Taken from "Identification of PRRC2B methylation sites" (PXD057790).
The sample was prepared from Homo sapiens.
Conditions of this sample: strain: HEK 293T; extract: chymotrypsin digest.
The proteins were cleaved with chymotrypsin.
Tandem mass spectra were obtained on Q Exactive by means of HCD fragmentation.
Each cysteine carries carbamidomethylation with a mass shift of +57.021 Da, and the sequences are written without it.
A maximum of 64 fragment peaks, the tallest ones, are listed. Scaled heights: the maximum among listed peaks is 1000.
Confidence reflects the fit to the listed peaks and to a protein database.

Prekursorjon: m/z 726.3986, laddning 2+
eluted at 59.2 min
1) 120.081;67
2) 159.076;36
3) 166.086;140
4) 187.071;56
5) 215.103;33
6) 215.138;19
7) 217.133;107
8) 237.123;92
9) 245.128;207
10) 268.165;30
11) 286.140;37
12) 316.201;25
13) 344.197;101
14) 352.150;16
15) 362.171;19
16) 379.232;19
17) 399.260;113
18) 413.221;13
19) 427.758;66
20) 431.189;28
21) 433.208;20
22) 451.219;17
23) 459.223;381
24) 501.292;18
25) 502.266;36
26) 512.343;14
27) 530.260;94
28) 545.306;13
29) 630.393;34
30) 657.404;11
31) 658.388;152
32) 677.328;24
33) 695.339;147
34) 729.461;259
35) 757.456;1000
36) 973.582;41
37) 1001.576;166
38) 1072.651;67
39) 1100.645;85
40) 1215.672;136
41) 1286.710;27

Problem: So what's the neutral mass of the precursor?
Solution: The calculation (m/z − 1.00728) × 2 returns 1450.783 Da.

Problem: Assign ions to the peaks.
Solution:
b7	757.456
internal PFVD	459.223
a7	729.461
internal PF	245.128
b9	1001.576
b6	658.388
y6	695.339
y1	166.086
b11	1215.672
internal PF-CO	217.133
internal VPF	344.197
internal PFVDA	530.260
y2	237.123
b10	1100.645
a10	1072.651
imm. F	120.081
b8++	427.758
internal DA	187.071
a9	973.582
internal VDA	286.140
internal DA-CO	159.076
a6	630.393
internal VD	215.103
b12	1286.710
y6-H2O	677.328
y4-H2O	433.208
internal LT	215.138
b7++	379.232
internal FVD	362.171
b9++	501.292
y4	451.219
y3	352.150
b5	545.306

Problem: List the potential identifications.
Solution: SRLTSLVPFVDAF
Reliability: 99%

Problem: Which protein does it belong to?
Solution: Eukaryotic translation initiation factor 3 subunit A (EIF3A, Q14152), residues 453 to 465.

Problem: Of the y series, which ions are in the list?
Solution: y1, y2, y3, y4 and y6.

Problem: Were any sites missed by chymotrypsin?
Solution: 3, C-terminal to L3, L6 and F9.